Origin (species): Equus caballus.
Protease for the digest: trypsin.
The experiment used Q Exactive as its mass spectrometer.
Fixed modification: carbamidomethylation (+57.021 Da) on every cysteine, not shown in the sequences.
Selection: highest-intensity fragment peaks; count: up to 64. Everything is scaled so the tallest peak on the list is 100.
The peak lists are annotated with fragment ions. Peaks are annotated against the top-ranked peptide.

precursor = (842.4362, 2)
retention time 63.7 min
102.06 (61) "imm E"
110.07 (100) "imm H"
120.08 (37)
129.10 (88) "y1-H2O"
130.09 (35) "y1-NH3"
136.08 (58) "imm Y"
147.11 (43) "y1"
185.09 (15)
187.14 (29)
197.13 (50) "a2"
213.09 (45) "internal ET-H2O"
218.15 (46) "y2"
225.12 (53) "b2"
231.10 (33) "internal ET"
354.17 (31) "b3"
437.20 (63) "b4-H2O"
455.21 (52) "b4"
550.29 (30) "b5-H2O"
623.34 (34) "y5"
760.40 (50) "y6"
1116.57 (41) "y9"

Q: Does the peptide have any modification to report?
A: Yes, the following: cyclisation to pyroglutamate on the N-terminus.

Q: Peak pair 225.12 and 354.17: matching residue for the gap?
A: The residue matching the gap of 129.05 is glutamate (E), residue mass 129.04.

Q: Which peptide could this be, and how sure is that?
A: (pyro)-QLETIDQLHLEYAK
Reliability: 99%